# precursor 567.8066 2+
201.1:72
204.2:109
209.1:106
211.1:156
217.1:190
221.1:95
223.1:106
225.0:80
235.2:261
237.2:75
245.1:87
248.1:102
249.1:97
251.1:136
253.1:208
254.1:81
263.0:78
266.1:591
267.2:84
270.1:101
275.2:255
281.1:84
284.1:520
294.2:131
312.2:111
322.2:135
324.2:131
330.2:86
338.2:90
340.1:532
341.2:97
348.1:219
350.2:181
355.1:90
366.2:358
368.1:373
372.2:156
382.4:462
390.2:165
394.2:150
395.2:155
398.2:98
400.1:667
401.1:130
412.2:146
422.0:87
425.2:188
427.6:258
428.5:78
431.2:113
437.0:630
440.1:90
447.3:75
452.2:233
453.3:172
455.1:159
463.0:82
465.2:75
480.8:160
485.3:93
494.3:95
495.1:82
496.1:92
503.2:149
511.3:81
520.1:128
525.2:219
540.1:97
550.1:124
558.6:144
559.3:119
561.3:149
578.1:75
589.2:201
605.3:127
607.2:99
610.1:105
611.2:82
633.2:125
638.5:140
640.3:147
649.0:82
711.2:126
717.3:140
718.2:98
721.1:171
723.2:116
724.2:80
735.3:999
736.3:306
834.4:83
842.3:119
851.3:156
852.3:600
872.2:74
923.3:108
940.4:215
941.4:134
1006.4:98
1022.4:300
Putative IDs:
* FDHPLIQHK [99%]
Chemical formula: C53H79N15O13
Monoisotopic mass: 1133.5982 Da
Matched intensity: 34%
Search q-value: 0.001
From protein: Uracil phosphoribosyltransferase (upp, P39149)
Species: Bacillus subtilis
Precursor neutral mass: 1133.599 Da
Termini: one end was not made by the enzyme
Fragment matches:
ion	m/z
a2	235.2
b2-H2O	245.1
b2	263.0
y2-H2O	266.1
y2	284.1
y6++	368.1
a3	372.2
y3-H2O	394.2
b3	400.1
b3 13C	401.1
y3	412.2
y7++	437.0
y4	525.2
b5	610.1
y5	638.5
b6	723.2
y6	735.3
y6 13C	736.3
b7-NH3	834.4
b7	851.3
y7	872.2

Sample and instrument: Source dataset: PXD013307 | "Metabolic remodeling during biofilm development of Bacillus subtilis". The sample comes from Bacillus subtilis subsp. subtilis NCIB 3610 = ATCC 6051 = DSM 10. The sample: strain: NCIB 3610; material: pellicle biofilm cells; time: 28 h. For digestion, trypsin was used. Method used for fragmentation: HCD. Fragment m/z values are accurate only to about 0.5.